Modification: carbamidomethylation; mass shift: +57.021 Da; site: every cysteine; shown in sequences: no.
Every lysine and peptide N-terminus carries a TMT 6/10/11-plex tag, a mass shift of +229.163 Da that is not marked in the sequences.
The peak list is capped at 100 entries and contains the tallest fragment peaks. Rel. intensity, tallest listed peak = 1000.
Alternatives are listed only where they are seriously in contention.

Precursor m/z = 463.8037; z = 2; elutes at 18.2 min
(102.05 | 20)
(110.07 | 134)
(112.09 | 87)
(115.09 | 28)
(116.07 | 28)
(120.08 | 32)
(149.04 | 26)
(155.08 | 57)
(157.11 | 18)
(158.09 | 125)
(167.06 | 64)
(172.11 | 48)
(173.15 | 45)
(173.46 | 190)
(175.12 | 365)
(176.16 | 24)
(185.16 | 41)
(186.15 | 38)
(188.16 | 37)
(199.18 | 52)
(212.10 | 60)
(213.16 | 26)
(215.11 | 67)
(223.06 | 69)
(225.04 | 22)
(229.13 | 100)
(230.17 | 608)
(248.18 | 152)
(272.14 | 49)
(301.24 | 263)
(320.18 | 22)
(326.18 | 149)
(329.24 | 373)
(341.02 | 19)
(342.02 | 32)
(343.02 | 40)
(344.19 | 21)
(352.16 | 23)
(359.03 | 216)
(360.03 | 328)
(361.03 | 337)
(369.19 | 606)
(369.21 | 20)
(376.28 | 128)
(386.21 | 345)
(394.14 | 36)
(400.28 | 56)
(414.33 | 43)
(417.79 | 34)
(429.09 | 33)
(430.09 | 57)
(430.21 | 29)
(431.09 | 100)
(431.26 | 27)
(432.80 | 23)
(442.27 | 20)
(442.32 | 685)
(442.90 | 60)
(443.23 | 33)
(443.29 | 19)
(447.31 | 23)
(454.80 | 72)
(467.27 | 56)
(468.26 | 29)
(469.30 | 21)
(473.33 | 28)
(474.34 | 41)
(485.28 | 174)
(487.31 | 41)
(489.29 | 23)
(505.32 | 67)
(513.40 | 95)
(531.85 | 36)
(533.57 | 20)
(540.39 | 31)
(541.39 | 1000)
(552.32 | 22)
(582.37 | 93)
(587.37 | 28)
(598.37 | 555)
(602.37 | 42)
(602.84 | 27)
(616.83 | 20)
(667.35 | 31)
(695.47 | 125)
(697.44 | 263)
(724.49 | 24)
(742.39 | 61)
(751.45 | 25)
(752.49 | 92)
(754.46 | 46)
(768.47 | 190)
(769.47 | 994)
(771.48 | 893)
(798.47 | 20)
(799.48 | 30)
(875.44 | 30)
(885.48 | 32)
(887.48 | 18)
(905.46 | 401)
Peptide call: VLVPGGR (confidence 0.95)
Formula: C39[13C]4H76N11[15N]O10
Monoisotopic mass: 925.5912 Da
Error: +1.8 ppm
Share of listed intensity explained: 47%
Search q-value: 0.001
Protein: EEF1A lysine methyltransferase 4 (EEF1AKMT4, P0DPD7)
Location: 164-170
Protein's organism: Homo sapiens
Residues the ladder does not order: P4-G5
Ions assigned: 112.09 [immonium R-NH3], 155.08 [int PG], 157.11 [y1-H2O], 158.09 [y1-NH3], 175.12 [y1], 185.16 [int LV-CO], 212.10 [int PGG], 213.16 [int LV], 215.11 [y2-NH3], 230.17 [intact tag], 272.14 [y3-NH3], 301.24 [a1], 329.24 [b1], 369.19 [y4-NH3], 386.21 [y4], 414.33 [a2], 442.32 [b2], 454.80 [parent-H2O++], 468.26 [y5-NH3], 485.28 [y5], 513.40 [a3], 541.39 [b3], 598.37 [y6], 695.47 [b5], 724.49 [a6], 752.49 [b6]

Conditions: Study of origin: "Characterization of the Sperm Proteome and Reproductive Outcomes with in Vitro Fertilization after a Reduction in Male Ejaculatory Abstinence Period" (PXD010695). The sample under study is from Homo sapiens. Sample conditions: material: sperm from semen; clinical group: normal. For digestion, trypsin was used. The measurements used Orbitrap Fusion as the mass spectrometer and HCD for fragmentation.